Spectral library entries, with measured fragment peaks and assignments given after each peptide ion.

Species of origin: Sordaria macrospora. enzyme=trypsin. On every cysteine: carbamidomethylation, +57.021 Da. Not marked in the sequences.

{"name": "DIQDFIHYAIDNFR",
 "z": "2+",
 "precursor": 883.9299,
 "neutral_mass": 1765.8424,
 "mz": [175.119, 201.123, 221.128, 227.066, 229.118, 234.145, 244.092, 249.124, 301.126, 301.837, 322.187, 332.161, 350.171, 357.178, 381.213, 391.161, 413.204, 436.229, 472.203, 491.215, 496.241, 518.254, 518.754, 532.239, 551.259, 574.253, 591.279, 599.230, 619.270, 643.305, 648.833, 664.344, 706.343, 732.356, 735.379, 756.389, 761.857, 770.370, 826.910, 831.905, 842.416, 869.426, 870.416, 875.431, 875.921, 898.441, 1018.475, 1032.485, 1033.478, 1035.499, 1086.527, 1103.514, 1104.511, 1148.581, 1217.583, 1295.651, 1296.654, 1332.645, 1399.675, 1410.677, 1411.680, 1521.702, 1522.736, 1539.711],
 "RelativeIntensity": [10, 35, 10, 4, 14, 4, 25, 5, 4, 6, 5, 11, 5, 13, 4, 11, 3, 45, 43, 3, 3, 11, 16, 3, 18, 4, 9, 6, 23, 8, 5, 10, 9, 8, 52, 8, 3, 10, 10, 4, 3, 13, 12, 7, 9, 80, 5, 6, 11, 100, 6, 3, 10, 36, 5, 12, 12, 6, 4, 15, 21, 30, 3, 10],
 "label": ["y1", "a2", "", "", "b2", "", "int(QD)", "", "", "", "y2", "", "", "b3", "", "int(QDF)", "", "y3", "b4", "", "", "y8²⁺", "", "", "y4", "", "a5", "", "b5", "", "", "y5", "", "b6", "y6", "", "", "", "", "", "", "", "", "", "", "y7", "y8-NH3", "b8", "", "y8", "", "b9", "", "y9", "", "y10", "y10 iso1", "", "", "y11", "y11 iso1", "y12-NH3", "", ""]}
Assignment confidence: high

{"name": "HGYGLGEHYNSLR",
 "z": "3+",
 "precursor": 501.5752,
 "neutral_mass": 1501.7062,
 "mz": [110.066, 112.087, 120.081, 129.102, 130.086, 136.076, 138.066, 143.118, 147.113, 158.092, 167.093, 175.119, 193.097, 195.088, 196.903, 199.180, 202.082, 221.092, 227.173, 273.134, 278.113, 288.203, 289.161, 301.129, 317.175, 340.140, 358.153, 375.235, 395.203, 412.195, 415.171, 426.193, 458.252, 463.742, 472.248, 489.277, 493.243, 528.255, 538.350, 544.776, 564.749, 567.267, 585.278, 588.760, 652.339, 654.398, 654.817, 674.332, 686.322, 696.310, 702.417, 714.320, 789.397, 800.453, 810.427, 851.370, 865.474, 909.365, 918.433, 975.464, 1145.553, 1365.649, 1484.701, 1502.714],
 "RelativeIntensity": [27, 3, 7, 19, 3, 21, 3, 6, 8, 4, 8, 29, 11, 24, 3, 5, 9, 7, 3, 7, 16, 6, 4, 9, 6, 8, 4, 9, 26, 6, 10, 20, 3, 3, 3, 40, 4, 7, 4, 8, 3, 5, 10, 3, 95, 3, 12, 3, 16, 6, 11, 44, 28, 6, 4, 3, 12, 3, 3, 43, 35, 28, 17, 100],
 "label": ["", "imm(R-NH3)", "", "", "", "imm(Y)", "", "", "", "y1-NH3", "a2", "y1", "int(GY-CO)", "b2", "", "", "int(NS)", "int(GY)", "", "int(HY-CO)", "int(YN)", "y2", "", "int(HY)", "", "b3-H2O", "b3", "y3", "y6²⁺", "", "b4", "b8²⁺", "", "", "y4-NH3", "y4", "", "b5", "", "y9²⁺", "b10²⁺", "b6-H2O", "b6", "", "y5", "", "y11²⁺", "y12-H2O²⁺", "a7", "b7-H2O", "", "b7", "y6", "", "", "b8", "", "", "y7", "y8", "", "y12", "", "p"]}
Assignment confidence: high

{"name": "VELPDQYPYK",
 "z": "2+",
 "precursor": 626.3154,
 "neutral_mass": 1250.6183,
 "mz": [87.100, 101.071, 102.055, 110.071, 117.103, 126.449, 126.488, 129.102, 136.075, 147.112, 183.113, 185.090, 185.166, 194.081, 201.123, 211.107, 213.087, 215.138, 228.134, 229.118, 233.129, 244.092, 261.124, 310.175, 341.144, 342.201, 407.228, 422.242, 455.718, 456.218, 476.210, 489.231, 504.208, 512.760, 513.246, 537.263, 570.288, 589.297, 604.261, 612.635, 652.287, 680.338, 681.322, 698.349, 765.380, 813.372, 814.383, 879.379, 910.431, 911.433, 928.442, 929.407, 1023.511, 1024.518, 1025.490, 1153.555],
 "RelativeIntensity": [1, 1, 3, 1, 8, 1, 1, 5, 1, 5, 2, 1, 1, 1, 49, 6, 5, 2, 8, 100, 7, 1, 7, 3, 11, 4, 33, 2, 6, 22, 4, 2, 11, 4, 2, 2, 7, 2, 2, 1, 2, 1, 3, 7, 8, 4, 11, 2, 28, 74, 4, 1, 2, 17, 20, 2],
 "label": ["", "imm(Q)", "imm(E)", "", "", "", "", "y1-H2O", "imm(Y)", "y1", "", "int(PD-CO)", "", "", "a2", "b2-H2O", "int(PD)", "", "", "b2", "int(YP-CO)", "int(DQ)", "int(YP)", "y2", "int(PDQ)", "b3", "y3", "", "y7²⁺", "", "", "", "int(PDQY)", "", "", "", "y4", "", "", "", "", "", "y5-NH3", "y5", "", "y6", "", "", "y7", "", "", "", "y8", "", "", ""]}
Assignment confidence: high

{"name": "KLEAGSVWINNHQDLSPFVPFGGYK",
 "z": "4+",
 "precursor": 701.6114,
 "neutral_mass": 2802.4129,
 "mz": [217.134, 233.164, 245.128, 260.197, 284.197, 344.197, 359.171, 367.195, 371.229, 424.218, 426.198, 472.279, 494.240, 522.235, 540.248, 571.281, 581.270, 586.311, 609.230, 650.326, 667.374, 668.339, 675.353, 685.388, 722.320, 739.380, 767.407, 768.400, 791.333, 809.352, 829.420, 839.425, 853.444, 853.926, 871.468, 879.435, 888.940, 904.426, 908.410, 914.480, 922.436, 979.473, 984.537, 1010.485, 1011.528, 1090.491, 1098.570, 1108.508, 1349.699, 1351.603, 1592.779, 1774.888, 1792.891, 2009.008, 2037.019],
 "RelativeIntensity": [13, 1, 15, 4, 1, 4, 2, 1, 1, 9, 1, 6, 7, 6, 2, 8, 2, 1, 1, 3, 1, 100, 1, 8, 4, 1, 13, 3, 4, 1, 1, 2, 4, 4, 6, 1, 2, 2, 1, 9, 1, 1, 2, 2, 23, 4, 1, 2, 2, 1, 24, 37, 26, 5, 14],
 "label": ["int(PF-CO)", "", "int(PF)", "", "", "int(PFV)", "int(PFGG)", "y3", "b3", "y4", "", "", "", "int(PFGGY)", "", "y5", "", "b6", "", "", "b7-H2O", "y6", "b12²⁺", "b7", "", "b13²⁺", "y7", "", "", "", "", "", "b15²⁺", "", "b8", "", "", "", "", "y8", "", "", "b9", "b18-NH3²⁺", "y9", "", "y10", "", "b12", "", "b14", "b16-H2O", "b16", "", "b18"]}
Assignment confidence: high